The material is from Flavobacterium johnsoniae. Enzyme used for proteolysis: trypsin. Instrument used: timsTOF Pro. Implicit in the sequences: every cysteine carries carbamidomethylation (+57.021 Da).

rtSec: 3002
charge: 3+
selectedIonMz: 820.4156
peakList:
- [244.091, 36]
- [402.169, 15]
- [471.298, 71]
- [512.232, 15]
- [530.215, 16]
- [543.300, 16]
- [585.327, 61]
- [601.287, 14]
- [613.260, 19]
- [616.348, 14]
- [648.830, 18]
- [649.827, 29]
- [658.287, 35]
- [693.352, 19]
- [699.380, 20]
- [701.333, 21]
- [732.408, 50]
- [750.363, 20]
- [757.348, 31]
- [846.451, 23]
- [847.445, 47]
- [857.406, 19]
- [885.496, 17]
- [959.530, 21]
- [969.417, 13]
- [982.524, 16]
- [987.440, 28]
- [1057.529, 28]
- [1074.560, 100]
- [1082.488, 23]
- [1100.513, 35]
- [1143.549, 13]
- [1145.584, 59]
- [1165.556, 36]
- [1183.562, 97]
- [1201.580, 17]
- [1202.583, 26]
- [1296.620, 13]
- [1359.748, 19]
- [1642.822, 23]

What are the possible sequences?
GADASGAQVETITIADLNFNPNLK
Posterior probability: 0.99

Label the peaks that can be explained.
244.091 = b3, 402.169 = b5, 471.298 = y4, 530.215 = b7, 585.327 = y5, 658.287 = b8, 732.408 = y6, 757.348 = b9, 846.451 = y7, 959.530 = y8, 969.417 = b11-H2O, 987.440 = b11, 1057.529 = y9-NH3, 1074.560 = y9, 1100.513 = b12, 1145.584 = y10, 1183.562 = b13-H2O, 1201.580 = b13, 1296.620 = b14-H2O, 1359.748 = y12

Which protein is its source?
Putative NADPH-quinone reductase (Modulator of drug activity B) (SAMN05444388_1021, A0A1M5IAZ4), residues 27 to 50.

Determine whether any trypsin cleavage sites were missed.
Count: 0.